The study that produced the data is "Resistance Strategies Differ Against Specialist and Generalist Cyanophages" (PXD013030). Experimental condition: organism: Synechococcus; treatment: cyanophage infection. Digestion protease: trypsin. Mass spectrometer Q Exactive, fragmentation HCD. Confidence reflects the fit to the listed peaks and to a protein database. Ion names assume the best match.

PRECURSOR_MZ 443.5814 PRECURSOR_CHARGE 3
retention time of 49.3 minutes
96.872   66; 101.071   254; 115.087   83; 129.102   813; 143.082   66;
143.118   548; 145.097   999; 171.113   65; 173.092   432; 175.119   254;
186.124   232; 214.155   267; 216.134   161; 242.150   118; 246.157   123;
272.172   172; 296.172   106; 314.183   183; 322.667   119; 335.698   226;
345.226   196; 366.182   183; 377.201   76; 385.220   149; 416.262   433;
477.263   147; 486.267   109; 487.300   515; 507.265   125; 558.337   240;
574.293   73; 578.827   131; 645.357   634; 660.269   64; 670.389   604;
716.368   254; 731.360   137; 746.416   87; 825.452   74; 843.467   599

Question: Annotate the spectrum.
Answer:
| m/z | ion |
|---|---|
| 101.071 | imm. Q |
| 115.087 | int. AA-CO |
| 143.082 | int. AA |
| 143.118 | int. AV-CO |
| 145.097 | a2 |
| 171.113 | int. AV |
| 173.092 | b2 |
| 175.119 | y1 |
| 186.124 | int. GK |
| 242.150 | int. AAV |
| 246.157 | y2 |
| 314.183 | y7-H2O++ |
| 345.226 | y3 |
| 377.201 | b8-H2O++ |
| 385.220 | int. AGKQ |
| 416.262 | y4 |
| 477.263 | y10-H2O++ |
| 486.267 | b5 |
| 487.300 | y5 |
| 558.337 | y6 |
| 578.827 | y12++ |
| 746.416 | y8 |
| 825.452 | y9-H2O |
| 843.467 | y9 |

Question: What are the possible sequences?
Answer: TAGKQPTSAAAVAR
P(correct): 0.99

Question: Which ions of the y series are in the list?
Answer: y1, y2, y3, y4, y5, y6, y8, y9 and y12.

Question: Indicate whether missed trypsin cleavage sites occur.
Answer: Missed sites: 1, after K4.